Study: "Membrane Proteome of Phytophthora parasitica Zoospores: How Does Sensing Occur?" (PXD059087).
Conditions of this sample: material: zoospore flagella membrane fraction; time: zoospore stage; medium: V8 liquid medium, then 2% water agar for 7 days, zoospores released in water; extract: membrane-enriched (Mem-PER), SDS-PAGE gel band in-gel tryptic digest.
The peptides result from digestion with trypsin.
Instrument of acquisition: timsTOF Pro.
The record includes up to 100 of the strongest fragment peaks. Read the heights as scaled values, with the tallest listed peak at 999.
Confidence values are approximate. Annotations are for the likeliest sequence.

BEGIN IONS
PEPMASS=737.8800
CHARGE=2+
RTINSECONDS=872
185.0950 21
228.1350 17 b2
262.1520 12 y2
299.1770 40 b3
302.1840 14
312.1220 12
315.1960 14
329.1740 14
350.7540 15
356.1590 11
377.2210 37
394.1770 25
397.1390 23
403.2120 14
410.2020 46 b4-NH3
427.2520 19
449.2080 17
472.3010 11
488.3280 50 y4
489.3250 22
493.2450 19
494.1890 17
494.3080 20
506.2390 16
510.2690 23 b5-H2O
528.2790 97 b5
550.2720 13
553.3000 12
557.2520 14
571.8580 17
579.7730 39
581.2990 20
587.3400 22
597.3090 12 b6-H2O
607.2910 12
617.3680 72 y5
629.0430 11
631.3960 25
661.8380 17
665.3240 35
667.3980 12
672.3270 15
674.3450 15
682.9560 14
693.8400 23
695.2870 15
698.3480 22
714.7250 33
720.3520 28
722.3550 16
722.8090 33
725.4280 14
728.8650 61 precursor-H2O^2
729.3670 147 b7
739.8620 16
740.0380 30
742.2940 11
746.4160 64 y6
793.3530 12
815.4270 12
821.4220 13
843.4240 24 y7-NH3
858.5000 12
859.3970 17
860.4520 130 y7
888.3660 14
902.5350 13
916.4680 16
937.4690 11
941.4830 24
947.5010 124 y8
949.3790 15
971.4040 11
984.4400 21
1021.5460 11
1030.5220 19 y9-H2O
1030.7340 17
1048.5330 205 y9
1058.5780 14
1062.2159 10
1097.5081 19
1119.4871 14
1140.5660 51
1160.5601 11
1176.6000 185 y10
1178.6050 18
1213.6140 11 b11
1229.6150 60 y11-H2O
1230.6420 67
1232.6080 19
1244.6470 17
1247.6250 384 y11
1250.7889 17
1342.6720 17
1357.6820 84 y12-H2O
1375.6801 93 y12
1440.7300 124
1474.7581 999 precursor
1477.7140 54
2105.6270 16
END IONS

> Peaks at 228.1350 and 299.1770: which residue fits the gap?
The gap comes to 71.0420. The residue that fits is alanine (A), residue mass 71.0371.

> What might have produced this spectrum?
VQAQTSNEELLSR (high)

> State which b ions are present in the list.
b2, b3, b5, b7 and b11.

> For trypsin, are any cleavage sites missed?
Missed sites: 0.

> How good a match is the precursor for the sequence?
Calc. m/z 737.8784, error +2.1 ppm.

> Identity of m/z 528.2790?
m/z 528.2790 is assigned as b5, that is, the first 5 residues (VQAQT), charge 1+.